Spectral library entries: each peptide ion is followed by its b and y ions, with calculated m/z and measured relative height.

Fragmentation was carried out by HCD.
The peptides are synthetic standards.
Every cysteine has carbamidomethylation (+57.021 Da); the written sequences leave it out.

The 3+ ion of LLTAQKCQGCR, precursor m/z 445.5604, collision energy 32
175.1190:11 "y1"
227.1754:25 "b2"
328.2231:2 "b3"
335.1496:5 "y2"
340.6338:3 "y5++"
392.1711:30 "y3"
404.6813:23 "y6++"
408.2258:1 "b7++"
468.7105:18 "y7++"
504.2291:40 "y8++"
520.2296:34 "y4"
554.7529:95 "y9++"
611.2950:21 "y10++"
680.2603:100 "y5"
808.3552:64 "y6"
936.4138:26 "y7"
1007.4509:9 "y8"
1108.4987:1 "y9"

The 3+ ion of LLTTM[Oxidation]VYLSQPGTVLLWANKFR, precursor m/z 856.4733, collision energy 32
175.1190:20 "y1"
227.1754:34 "b2"
322.1874:9 "y2"
328.2231:8 "b3"
450.2823:5 "y3"
467.7665:9 "y7++"
524.3085:7 "y8++"
564.3253:10 "y4"
576.3062:10 "b5"
635.3624:31 "y5"
675.3746:7 "b6"
701.4037:100 "y12++"
808.9490:17 "y14++"
821.4417:55 "y6"
838.4379:8 "b7"
865.4910:22 "y15++"
934.5258:46 "y7"
947.0227:28 "y16++"
996.5569:13 "y17++"
1047.6099:39 "y8"
1146.6782:14 "y9"
1247.7260:7 "y10"
1304.7473:6 "y11"
1401.8002:89 "y12"
1616.8907:13 "y14"

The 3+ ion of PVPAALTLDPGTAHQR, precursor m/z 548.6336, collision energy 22
175.1190:1 "y1"
197.1284:33 "b2"
294.1812:1 "b3"
303.1775:1 "y2"
365.2183:1 "b4"
383.7014:33 "y7++"
436.2554:3 "b5"
440.2365:1 "y3"
441.2148:2 "y8++"
497.7569:2 "y9++"
511.2736:1 "y4"
548.2807:36 "y10++"
604.8228:4 "y11++"
612.3212:1 "y5"
640.3413:6 "y12++"
650.3872:1 "b7"
669.3427:1 "y6"
671.3617:1 "b14++"
675.8599:3 "y13++"
724.3862:100 "y14++"
766.3954:13 "y7"
773.9205:1 "y15++"
878.4982:4 "b9"
881.4224:2 "y8"
994.5065:1 "y9"
1095.5542:1 "y10"

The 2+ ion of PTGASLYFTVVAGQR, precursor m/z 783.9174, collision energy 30
175.1190:11 "y1"
199.1077:27 "b2"
256.1292:28 "b3"
303.1775:2 "y2"
327.1663:47 "b4"
360.1990:16 "y3"
414.1983:26 "b5"
431.2361:25 "y4"
527.2824:16 "b6"
530.3045:27 "y5"
629.3729:20 "y6"
656.3564:1 "y12++"
690.3457:11 "b7"
730.4206:51 "y7"
735.3910:2 "y14++"
837.4141:3 "b8"
877.4890:85 "y8"
938.4618:2 "b9"
1037.5303:2 "b10"
1040.5524:100 "y9"
1136.5986:2 "b11"
1153.6365:32 "y10"
1207.6357:1 "b12"
1240.6685:47 "y11"
1311.7056:9 "y12"
1368.7271:42 "y13"
1469.7747:15 "y14"

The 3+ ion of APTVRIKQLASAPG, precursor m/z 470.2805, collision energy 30
169.0972:6 "b2"
173.0921:100 "y2"
244.1292:3 "y3"
270.1448:2 "b3"
447.7796:4 "b8++"
504.3217:6 "b9++"
525.3143:5 "b5"
539.8402:6 "b10++"
583.3562:13 "b11++"
618.8748:11 "b12++"
638.3984:3 "b6"
669.3986:1 "y13++"
766.4934:2 "b7"
894.5519:2 "b8"
1165.7052:1 "b11"